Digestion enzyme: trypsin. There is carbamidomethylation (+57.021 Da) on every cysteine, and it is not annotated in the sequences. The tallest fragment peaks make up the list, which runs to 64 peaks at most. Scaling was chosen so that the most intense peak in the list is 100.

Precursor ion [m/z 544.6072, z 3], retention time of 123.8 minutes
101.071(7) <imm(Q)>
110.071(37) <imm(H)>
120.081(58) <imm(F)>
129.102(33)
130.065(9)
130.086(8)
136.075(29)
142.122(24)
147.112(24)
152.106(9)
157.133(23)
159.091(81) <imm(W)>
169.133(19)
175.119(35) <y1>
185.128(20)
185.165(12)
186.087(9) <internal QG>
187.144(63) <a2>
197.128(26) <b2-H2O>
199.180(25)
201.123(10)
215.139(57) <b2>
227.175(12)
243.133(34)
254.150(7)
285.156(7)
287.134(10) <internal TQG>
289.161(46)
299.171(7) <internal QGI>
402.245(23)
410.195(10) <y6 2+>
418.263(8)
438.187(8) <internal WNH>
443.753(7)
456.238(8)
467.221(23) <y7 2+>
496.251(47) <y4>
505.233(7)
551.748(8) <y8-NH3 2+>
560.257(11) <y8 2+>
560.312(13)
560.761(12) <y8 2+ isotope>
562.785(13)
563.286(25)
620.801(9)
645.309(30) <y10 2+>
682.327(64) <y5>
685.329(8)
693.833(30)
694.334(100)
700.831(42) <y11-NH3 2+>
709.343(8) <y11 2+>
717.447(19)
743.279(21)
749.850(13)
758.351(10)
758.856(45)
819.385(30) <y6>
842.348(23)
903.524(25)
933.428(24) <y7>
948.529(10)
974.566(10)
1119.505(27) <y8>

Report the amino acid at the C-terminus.
The residue is arginine (R).

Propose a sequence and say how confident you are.
LTQGIWNHWSFSR (0.99)

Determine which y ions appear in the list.
y1, y4, y5, y6, y7, y8, y10 and y11.